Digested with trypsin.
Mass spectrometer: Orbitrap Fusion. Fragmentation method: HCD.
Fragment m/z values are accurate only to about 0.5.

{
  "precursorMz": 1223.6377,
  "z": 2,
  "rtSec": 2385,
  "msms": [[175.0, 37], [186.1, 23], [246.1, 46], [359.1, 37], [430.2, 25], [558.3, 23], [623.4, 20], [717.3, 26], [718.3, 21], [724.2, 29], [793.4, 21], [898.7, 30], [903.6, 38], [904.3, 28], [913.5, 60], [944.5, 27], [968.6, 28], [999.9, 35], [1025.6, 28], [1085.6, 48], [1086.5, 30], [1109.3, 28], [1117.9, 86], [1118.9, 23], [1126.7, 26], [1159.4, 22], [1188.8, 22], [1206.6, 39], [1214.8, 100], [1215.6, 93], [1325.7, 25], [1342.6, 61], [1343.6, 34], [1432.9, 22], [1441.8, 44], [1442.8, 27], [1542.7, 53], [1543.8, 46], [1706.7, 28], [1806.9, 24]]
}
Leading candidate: LVGQNQTYTVQEGDKNLQAIAR 99%
Mass error: -0.1 ppm; Explained intensity: 59%; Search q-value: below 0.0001; Measured neutral mass: 2445.261 Da; Residues the ladder does not order: L1-V2, G3-Q6, T7-Y8, Q11-E12, G13-D14, K15-L17
Marked peaks: 175.0 [y1] | 246.1 [y2] | 359.1 [y3] | 430.2 [y4] | 558.3 [y5] | 913.5 [y8] | 1085.6 [y10] | 1342.6 [y12] | 1441.8 [y13] | 1542.7 [y14] | 1806.9 [y16] | 1117.9 [y20²⁺] | 623.4 [b6-NH3] | 724.2 [b7-NH3] | 904.3 [b8 or y16²⁺] | 1214.8 [p-H2O²⁺] | 1086.5 [y10 M+1] | 1343.6 [y12 M+1] | 1442.8 [y13 M+1] | 1543.8 [y14 M+1]